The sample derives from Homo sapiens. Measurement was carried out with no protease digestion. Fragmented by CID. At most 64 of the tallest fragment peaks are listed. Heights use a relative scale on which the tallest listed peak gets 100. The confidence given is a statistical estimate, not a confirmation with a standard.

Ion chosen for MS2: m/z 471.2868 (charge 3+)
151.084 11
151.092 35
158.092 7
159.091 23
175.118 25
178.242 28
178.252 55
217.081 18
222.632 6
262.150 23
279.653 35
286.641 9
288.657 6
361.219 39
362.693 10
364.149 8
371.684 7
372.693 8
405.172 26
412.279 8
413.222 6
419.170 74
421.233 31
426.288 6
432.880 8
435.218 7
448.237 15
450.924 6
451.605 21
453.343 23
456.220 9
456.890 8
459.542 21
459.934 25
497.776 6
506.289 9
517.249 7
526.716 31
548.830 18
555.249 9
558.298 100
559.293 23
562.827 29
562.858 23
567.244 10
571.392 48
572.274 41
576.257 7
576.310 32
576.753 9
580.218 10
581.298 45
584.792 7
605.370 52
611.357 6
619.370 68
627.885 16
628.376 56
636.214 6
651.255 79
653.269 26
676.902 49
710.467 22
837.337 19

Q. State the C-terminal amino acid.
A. Arginine [R].

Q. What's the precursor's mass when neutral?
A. The value is 1410.839 Da, the product of (m/z − 1.00728) and 3.

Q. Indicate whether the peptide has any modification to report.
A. None to report.

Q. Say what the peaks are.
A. 619.370 -> b10 2+ | 628.376 -> y10 2+ | 571.392 -> y5 | 572.274 -> b4 | 421.233 -> b6 2+ | 562.827 -> b9 2+ | 175.118 -> y1 | 562.858 -> y9 2+ | 710.467 -> y6-NH3 | 448.237 -> b7-NH3 2+ | 555.249 -> b4-NH3 | 506.289 -> b8 2+ | 286.641 -> b4 2+ | 412.279 -> y7-NH3 2+ | 435.218 -> b3 | 158.092 -> y1-NH3 | 497.776 -> b8-NH3 2+

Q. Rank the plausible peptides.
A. RMFHIRAVILR [99%]

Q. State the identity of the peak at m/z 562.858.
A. The identity of the m/z 562.858 peak is y9 2+: the last 9 residues (FHIRAVILR), charge 2+.